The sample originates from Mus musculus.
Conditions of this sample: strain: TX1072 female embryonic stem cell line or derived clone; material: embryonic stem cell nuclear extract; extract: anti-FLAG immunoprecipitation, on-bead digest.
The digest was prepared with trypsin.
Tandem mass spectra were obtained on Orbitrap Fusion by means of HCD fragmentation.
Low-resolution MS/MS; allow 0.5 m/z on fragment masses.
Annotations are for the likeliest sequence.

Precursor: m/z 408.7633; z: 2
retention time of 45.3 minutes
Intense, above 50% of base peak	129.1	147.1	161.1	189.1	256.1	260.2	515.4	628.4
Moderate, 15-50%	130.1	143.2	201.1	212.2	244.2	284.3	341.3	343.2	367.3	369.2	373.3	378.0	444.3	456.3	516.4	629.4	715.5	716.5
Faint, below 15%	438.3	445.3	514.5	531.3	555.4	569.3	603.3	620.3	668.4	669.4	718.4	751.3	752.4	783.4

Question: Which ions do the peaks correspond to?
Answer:
  147.1 y1+
  260.2 y2+
  444.3 y4+
  515.4 y5+
  628.4 y6+
  715.5 y7+
  189.1 b2+
  129.1 y1-H2O+
  284.3 b3-H2O+
  161.1 a2+
  373.3 y3+ or b4+
  445.3 y4+ 13C
  516.4 y5+ 13C
  629.4 y6+ 13C

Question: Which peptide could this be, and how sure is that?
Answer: TSLAALLK
Reliability: 99%